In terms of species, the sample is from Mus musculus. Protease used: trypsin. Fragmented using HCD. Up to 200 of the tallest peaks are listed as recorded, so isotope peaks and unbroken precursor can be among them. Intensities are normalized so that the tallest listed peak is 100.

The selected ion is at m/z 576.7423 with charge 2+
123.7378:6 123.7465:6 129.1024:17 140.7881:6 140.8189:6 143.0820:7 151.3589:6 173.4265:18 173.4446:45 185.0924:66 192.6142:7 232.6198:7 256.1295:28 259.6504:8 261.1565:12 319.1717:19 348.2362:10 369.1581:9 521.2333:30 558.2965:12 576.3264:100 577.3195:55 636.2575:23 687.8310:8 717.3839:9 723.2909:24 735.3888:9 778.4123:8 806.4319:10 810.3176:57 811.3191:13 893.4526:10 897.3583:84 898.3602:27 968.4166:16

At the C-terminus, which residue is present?
Arginine (R)

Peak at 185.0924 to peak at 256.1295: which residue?
A difference of 71.0371 is observed; it matches alanine (A), residue mass 71.0371.

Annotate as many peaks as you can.
319.1717	y3
521.2333	y5
636.2575	y6
723.2909	y7
810.3176	y8
897.3583	y9
185.0924	b2
256.1295	b3
143.0820	AA internal
811.3191	y8 iso1
898.3602	y9 iso1

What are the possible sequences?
{"[+42.0106]-AAASSSDSDSGR": "confident"}

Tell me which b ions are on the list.
b2 and b3.

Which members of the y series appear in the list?
y3, y5, y6, y7, y8 and y9.

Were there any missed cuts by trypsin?
No.